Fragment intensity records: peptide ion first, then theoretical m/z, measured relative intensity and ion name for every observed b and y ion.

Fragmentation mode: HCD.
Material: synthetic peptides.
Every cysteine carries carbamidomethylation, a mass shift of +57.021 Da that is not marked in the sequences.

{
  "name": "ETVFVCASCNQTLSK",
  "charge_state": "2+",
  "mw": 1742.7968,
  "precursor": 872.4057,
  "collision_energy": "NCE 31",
  "peakList": {"147.113": [7, "y1"],"231.098": [21, "b2"],"234.145": [26, "y2"],"330.166": [54, "b3"],"347.229": [11, "y3"],"448.277": [29, "y4"],"477.234": [29, "b4"],"584.758": [9, "y10^2"],"690.378": [12, "y6"],"850.409": [20, "y7"],"937.441": [53, "y8"],"1008.478": [47, "y9"],"1168.509": [100, "y10"],"1267.577": [55, "y11"],"1414.645": [23, "y12"]}
}

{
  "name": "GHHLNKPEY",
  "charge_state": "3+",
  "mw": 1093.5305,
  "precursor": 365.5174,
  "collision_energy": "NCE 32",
  "peakList": {"166.577": [13, "b3^2"],"182.081": [100, "y1"],"195.088": [61, "b2"],"280.140": [12, "b5^2"],"311.124": [2, "y2"],"332.147": [72, "b3"],"344.188": [9, "b6^2"],"392.714": [3, "b7^2"],"408.177": [51, "y3"],"445.231": [21, "b4"],"450.732": [9, "y7^2"],"457.236": [6, "b8^2"],"519.262": [12, "y8^2"],"536.271": [13, "y4"],"559.274": [25, "b5"],"650.314": [12, "y5"],"687.369": [5, "b6"],"763.398": [4, "y6"]}
}

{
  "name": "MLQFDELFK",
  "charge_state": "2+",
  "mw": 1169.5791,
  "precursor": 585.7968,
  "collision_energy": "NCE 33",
  "peakList": {"147.113": [18, "y1"],"245.132": [31, "b2"],"294.181": [44, "y2"],"373.190": [12, "b3"],"407.265": [25, "y3"],"463.735": [4, "y7^2"],"520.277": [1, "y8^2"],"536.308": [28, "y4"],"651.335": [37, "y5"],"764.328": [1, "b6"],"798.403": [100, "y6"],"926.462": [91, "y7"],"1039.546": [35, "y8"]}
}

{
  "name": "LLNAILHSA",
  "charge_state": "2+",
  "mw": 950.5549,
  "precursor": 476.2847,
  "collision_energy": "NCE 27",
  "peakList": {"177.087": [3, "y2"],"227.175": [42, "b2"],"314.146": [28, "y3"],"341.218": [11, "b3"],"363.201": [3, "y7^2"],"412.255": [11, "b4"],"419.743": [4, "y8^2"],"427.230": [23, "y4"],"525.340": [2, "b5"],"540.314": [17, "y5"],"611.351": [21, "y6"],"725.394": [100, "y7"],"838.478": [15, "y8"]}
}